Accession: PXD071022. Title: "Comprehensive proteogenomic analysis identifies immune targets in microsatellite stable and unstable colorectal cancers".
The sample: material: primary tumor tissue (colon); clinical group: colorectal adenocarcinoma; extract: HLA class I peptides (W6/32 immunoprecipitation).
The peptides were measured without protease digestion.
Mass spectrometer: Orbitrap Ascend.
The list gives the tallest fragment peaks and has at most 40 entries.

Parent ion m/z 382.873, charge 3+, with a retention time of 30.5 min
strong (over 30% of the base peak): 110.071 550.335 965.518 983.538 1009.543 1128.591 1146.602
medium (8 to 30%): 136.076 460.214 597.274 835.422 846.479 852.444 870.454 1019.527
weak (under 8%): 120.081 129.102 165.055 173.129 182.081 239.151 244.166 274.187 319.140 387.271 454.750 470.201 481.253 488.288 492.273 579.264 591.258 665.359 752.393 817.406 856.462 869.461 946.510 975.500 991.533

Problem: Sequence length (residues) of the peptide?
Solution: 9 residues in total.

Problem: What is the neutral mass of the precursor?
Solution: M = (m/z − 1.00728) × 3 = 1145.597 Da.

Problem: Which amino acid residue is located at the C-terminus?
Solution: Tyrosine, i.e. Y.

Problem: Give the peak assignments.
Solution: immonium H at 110.071 | immonium Y at 136.076 | y1 at 182.081 | y7++ at 454.750 | internal-TRSD at 460.214 | y4 at 550.335 | b5-H2O at 579.264 | b5 at 597.274 | y5 at 665.359 | y6 at 752.393 | b7-NH3 at 835.422 | b7 at 852.444 | y8-H2O at 991.533 | y8 at 1009.543 | precursor at 1146.602

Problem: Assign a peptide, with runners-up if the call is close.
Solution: HTRSDVRLY
P(correct): 99%

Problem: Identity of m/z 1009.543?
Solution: The peak at m/z 1009.543 comes from y8, that is, the last 8 residues (TRSDVRLY), charge 1+.

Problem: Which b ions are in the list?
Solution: b5 and b7.